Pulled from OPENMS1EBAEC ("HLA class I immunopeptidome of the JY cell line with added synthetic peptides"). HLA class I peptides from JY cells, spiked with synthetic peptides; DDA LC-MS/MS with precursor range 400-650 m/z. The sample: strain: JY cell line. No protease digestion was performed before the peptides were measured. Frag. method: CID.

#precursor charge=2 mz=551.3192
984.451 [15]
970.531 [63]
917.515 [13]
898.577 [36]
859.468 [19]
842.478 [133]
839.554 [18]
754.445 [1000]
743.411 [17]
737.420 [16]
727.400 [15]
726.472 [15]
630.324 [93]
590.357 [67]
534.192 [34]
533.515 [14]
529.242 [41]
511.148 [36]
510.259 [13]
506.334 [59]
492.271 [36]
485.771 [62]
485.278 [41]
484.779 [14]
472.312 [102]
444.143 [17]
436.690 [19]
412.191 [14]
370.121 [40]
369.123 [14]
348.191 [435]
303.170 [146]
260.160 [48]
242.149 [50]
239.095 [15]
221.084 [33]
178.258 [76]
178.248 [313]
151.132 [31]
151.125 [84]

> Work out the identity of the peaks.
260.16,y2 +QL
472.31,y4 +LV
754.45,y7 +PGQ
917.52,y8 +Y
348.19,b3 +ALY
630.32,b6 +PGQ
743.41,b7 +L
842.48,b8 +V
970.53,b9 +Q
242.15,y2-H2O
737.42,y7-NH3

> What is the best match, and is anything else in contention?
ALYPGQLVQL [confident]

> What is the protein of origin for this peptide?
Rho GTPase-activating protein 9 (ARHGAP9, Q9BRR9), residues 731 to 740.